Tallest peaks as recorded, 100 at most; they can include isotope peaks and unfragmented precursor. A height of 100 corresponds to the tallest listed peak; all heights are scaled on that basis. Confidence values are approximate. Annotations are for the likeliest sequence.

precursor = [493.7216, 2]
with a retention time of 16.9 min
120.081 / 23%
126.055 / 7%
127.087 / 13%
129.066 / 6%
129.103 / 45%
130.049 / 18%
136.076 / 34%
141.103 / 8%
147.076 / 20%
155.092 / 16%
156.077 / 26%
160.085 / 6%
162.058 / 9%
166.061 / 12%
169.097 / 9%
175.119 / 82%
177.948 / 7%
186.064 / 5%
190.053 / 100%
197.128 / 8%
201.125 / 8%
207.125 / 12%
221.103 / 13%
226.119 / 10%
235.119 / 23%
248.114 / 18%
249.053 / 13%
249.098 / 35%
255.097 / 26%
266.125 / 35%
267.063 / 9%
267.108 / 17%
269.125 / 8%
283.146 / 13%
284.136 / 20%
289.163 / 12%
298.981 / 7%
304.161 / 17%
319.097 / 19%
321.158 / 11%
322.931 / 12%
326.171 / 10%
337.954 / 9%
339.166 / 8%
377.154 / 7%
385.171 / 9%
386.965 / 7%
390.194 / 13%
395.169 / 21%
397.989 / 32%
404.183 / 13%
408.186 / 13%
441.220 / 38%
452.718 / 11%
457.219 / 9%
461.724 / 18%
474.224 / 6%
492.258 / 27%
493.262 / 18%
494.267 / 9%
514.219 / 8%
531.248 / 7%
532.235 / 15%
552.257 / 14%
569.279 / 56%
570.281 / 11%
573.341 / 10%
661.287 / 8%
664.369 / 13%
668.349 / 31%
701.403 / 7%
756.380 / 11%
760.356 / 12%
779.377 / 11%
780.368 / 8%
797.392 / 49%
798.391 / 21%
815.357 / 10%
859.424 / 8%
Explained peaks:
| m/z | ion |
|---|---|
| 190.053 | b1 |
| 175.119 | y1 |
| 569.279 | y4 |
| 797.392 | y6 |
| 441.220 | y3 |
| 668.349 | y5 |
| 255.097 | b2-CH4SO |
| 798.391 | y6 M+1 |
| 395.169 | int QHE |
| 319.097 | b2 |
| 461.724 | precursor-CH4SO^2+ |
| 304.161 | y2 |
| 552.257 | y4-NH3 |
| 390.194 | y6-H2O^2+ |
| 570.281 | y4 M+1 |
| 779.377 | y6-H2O |
| 162.058 | a1 |
| 780.368 | y6-NH3 |
| 377.154 | int QHE-H2O |
Peptide: [+42.0106]-M[+15.9949]EVQHER, 0.99
Mods: acetylation on the N-terminus and oxidation on M1
Formula: C39H63N13O15S
Precursor mass error: -0.1 ppm
Intensity explained: 40%
Backbone bonds with an ion: 6 of 6

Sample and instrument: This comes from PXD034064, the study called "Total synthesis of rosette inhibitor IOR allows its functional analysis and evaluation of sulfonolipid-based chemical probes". Cleaved with trypsin.